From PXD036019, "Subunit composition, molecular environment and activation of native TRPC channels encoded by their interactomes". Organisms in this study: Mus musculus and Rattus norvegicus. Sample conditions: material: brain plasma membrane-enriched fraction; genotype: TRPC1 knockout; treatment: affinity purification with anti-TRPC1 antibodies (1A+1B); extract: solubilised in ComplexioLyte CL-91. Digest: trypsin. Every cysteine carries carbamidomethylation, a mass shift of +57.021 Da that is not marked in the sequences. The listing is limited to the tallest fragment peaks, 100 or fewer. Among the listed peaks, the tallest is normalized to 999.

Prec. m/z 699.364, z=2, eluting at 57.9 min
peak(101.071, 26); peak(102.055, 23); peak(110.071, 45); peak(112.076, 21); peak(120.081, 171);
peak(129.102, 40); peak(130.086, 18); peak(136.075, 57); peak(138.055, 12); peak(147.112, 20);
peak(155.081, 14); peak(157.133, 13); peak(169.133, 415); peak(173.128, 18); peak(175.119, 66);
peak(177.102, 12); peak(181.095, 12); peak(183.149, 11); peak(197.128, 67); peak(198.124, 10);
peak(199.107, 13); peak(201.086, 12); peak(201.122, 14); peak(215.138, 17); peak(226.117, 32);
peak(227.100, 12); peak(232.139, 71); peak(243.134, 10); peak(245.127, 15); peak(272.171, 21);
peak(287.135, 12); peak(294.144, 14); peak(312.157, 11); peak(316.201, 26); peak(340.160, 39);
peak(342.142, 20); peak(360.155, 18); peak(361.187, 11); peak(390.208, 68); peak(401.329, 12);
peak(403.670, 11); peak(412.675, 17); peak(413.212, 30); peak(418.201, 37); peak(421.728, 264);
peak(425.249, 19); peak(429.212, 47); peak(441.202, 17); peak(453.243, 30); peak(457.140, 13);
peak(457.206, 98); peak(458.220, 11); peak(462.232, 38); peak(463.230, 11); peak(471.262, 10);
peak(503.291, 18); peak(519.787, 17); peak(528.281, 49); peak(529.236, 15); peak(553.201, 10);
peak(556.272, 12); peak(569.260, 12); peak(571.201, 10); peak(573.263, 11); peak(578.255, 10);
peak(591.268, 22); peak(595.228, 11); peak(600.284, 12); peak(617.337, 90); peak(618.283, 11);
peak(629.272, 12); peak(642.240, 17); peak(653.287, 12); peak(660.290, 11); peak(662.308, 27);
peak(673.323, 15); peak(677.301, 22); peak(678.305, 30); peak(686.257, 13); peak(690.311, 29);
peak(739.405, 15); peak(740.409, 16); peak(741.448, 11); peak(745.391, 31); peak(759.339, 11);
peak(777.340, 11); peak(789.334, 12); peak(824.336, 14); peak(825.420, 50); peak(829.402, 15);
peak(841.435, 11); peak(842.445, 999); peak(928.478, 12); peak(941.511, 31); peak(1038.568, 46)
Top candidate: [Gln->pyro-Glu]-QTFPVPQNISQR
Conf.: high
Also possible: none
Matched intensity: 71%
Cleavages seen: 8 of 11
Order not shown by the fragments: Q1-F3, S10-Q11
Ion assignments:
842.45: y7+
169.13: PV-CO internal
421.73: y7++
120.08: imm F
457.21: b4+
617.34: y5+
390.21: y3+
197.13: PV internal
175.12: y1+
825.42: y7-NH3+
528.28: a5+
429.21: a4+
1038.57: y9+
340.16: PQN internal
226.12: PQ internal
941.51: y8+
745.39: y6+
453.24: PQNI internal
413.21: y7-NH3++
101.07: imm Q
342.14: b3-H2O+
503.29: y4+
360.16: b3+
173.13: IS-CO internal
519.79: y9++
245.13: FP internal
201.12: IS internal
556.27: b5+
198.12: PQ-CO internal
471.26: y8++